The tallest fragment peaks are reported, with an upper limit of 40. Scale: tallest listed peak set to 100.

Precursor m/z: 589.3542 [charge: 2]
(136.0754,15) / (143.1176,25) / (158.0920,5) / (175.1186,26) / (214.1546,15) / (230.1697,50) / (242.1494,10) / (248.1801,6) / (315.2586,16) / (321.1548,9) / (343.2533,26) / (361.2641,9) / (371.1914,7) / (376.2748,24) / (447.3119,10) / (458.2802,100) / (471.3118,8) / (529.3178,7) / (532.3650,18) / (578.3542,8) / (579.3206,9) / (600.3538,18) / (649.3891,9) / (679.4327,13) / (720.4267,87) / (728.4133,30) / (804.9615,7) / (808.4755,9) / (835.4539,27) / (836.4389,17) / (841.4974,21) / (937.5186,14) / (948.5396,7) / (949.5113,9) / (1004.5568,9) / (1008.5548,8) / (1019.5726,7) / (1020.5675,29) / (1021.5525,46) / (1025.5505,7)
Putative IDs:
* [TMT6plex]-VEAAMAK[TMT6plex] (99%)
Mods: a TMT 6/10/11-plex tag on the N-terminus and a TMT 6/10/11-plex tag on K7
Formula: C46[13C]8H94N10[15N]2O14S
Calculated monoisotopic mass: 1176.6942 Da
Explained intensity: 40%
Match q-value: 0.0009
Taxon: Chaetomium thermophilum
Precursor neutral mass: 1176.694 Da
Residues whose order the peaks leave open: V1-E2
Peak assignments:
intact tag 230.1697
y1 376.2748
y2 447.3119
b2 458.2802
b3 529.3178
y3 578.3542
b4 600.3538
y4 649.3891
y5 720.4267

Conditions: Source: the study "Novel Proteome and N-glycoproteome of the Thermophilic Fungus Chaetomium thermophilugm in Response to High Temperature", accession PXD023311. The sample comes from Thermochaetoides thermophila. Experimental condition: strain: CGMCC 3.17990; material: mycelium; medium: CCM medium; time: 3 days growth; temperature: 30, 50 and 55 °C mixed in one TMT set; fraction: 6. Cleaved with trypsin. Note that the data were acquired on Q Exactive Plus with HCD fragmentation.